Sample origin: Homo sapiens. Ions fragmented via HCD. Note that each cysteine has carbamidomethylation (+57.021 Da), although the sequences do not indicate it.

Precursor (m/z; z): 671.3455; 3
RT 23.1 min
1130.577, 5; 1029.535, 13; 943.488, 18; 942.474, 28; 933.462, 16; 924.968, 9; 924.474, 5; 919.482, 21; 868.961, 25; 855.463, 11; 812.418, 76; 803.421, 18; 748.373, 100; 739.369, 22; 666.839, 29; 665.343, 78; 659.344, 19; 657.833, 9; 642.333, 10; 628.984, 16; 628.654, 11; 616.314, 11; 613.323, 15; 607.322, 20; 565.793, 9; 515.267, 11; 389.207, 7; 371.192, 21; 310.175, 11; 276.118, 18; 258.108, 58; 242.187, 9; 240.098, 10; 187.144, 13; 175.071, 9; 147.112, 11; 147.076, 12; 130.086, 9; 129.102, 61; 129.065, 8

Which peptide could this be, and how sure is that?
SSTIKYTTTSSSSRKSYK
Confidence in the match: 99%

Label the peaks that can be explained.
y1-H2O at 129.102 | y1-NH3 at 130.086 | a2 at 147.076 | y1 at 147.112 | b2 at 175.071 | internal IK at 242.187 | b3-H2O at 258.108 | b3 at 276.118 | y2 at 310.175 | b4-H2O at 371.192 | y9++ at 515.267 | y10++ at 565.793 | y16+++ at 613.323 | y11++ at 616.314 | y17+++ at 642.333 | y12-H2O++ at 657.833 | precursor-H2O+++ at 665.343 | y12++ at 666.839 | y13-H2O++ at 739.369 | y13++ at 748.373 | y14-H2O++ at 803.421 | y14++ at 812.418 | y7 at 855.463 | y15++ at 868.961 | y16++ at 919.482 | b17++ at 933.462 | y9 at 1029.535 | y10 at 1130.577